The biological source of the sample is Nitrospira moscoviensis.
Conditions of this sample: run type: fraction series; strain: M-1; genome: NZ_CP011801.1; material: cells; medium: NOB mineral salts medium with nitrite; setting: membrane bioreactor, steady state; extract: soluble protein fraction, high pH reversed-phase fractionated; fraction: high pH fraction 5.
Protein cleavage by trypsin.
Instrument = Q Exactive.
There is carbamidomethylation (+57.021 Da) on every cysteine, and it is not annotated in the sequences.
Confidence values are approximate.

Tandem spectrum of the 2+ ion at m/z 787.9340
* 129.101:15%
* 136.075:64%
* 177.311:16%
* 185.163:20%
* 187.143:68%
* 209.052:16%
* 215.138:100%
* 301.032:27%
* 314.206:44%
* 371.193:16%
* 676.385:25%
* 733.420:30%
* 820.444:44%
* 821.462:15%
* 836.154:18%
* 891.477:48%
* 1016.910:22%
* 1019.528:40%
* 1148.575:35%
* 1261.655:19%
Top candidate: TIVLEQASGPPHGLR (0.99)
Monoisotopic mass: 1573.8576 Da | Precursor mass error: -2.7 ppm | Bonds covered: 7 of 14 | Organism: Nitrospira moscoviensis | Measured neutral mass: 1573.853 Da | Stretches of unproven order: T1-I2, S8-G9, P10-R15
Interpreted peaks: [(187.143, "a2"), (215.138, "b2"), (314.206, "b3"), (371.193, "int(LEQ)"), (676.385, "y6"), (820.444, "y8"), (891.477, "y9"), (1019.528, "y10"), (1148.575, "y11"), (1261.655, "y12")]